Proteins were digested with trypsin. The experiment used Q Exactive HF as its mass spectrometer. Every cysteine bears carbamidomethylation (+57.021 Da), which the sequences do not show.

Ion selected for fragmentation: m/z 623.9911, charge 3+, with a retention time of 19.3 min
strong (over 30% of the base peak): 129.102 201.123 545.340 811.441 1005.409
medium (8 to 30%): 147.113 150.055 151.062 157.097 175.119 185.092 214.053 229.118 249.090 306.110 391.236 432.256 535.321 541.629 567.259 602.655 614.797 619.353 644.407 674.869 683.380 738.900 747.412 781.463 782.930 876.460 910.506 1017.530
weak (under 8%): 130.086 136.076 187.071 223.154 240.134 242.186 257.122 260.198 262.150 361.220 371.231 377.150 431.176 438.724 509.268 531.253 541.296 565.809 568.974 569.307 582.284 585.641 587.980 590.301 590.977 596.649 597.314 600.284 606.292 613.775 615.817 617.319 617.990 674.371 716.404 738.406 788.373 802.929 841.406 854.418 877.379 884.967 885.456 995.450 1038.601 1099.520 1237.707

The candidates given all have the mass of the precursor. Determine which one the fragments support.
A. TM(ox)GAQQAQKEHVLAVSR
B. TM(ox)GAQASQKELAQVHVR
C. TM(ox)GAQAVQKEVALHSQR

Candidate A: TM(ox)GAQQAQKEHVLAVSR. How many b and y ions does each candidate match? 21 for A, 9 for B and 10 for C.

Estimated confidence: 0.99
Peak assignments:
811.441 y15^2
545.340 y5
249.090 b2
738.900 y13-NH3^2
644.407 y6
602.655 prec-CH4SO^3
781.463 y7
185.092 b2-CH4SO
782.930 y14^2
747.412 y13^2
674.869 y12-NH3^2
619.353 y11^2
910.506 y8
432.256 y4
175.119 y1
306.110 b3
391.236 y7^2
683.380 y12^2
613.775 b11^2
802.929 y15-NH3^2
674.371 y12-H2O^2
738.406 y13-H2O^2
1038.601 y9
377.150 b4
617.990 prec-H2O^3
262.150 y2
257.122 int QQ
884.967 y16^2
361.220 y3
541.296 y15^3
1237.707 y11
371.231 int LAVS